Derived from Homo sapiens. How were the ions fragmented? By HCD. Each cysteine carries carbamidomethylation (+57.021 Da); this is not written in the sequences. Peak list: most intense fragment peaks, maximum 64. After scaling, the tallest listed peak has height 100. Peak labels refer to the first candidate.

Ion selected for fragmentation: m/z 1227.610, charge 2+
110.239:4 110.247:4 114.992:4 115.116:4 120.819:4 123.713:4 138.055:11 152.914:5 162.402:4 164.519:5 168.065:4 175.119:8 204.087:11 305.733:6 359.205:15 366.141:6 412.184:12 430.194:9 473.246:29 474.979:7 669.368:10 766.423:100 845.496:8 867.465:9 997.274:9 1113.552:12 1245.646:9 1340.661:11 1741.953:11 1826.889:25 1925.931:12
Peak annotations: 175.119 y1 +R, 359.205 y3 +PS, 473.246 y4 +N, 669.368 y6 +PV, 766.423 y7 +P, 867.465 y8 +T, 1113.552 y10 +DM, 1340.661 y12 +LN, 1826.889 y17, 1925.931 y18 +V, 430.194 b4, 412.184 b4-H2O
What it could be:
  VDQSVVN(deam)SGNLLNDMTPPVNPSR (confidence 55%)
  VDQSVVNSGN(deam)LLNDMTPPVNPSR (confidence 35%)
The peaks do not settle the modification site.
Protein: Calnexin (CANX, P27824); Protein positions: 252-274; Protein's organism: Homo sapiens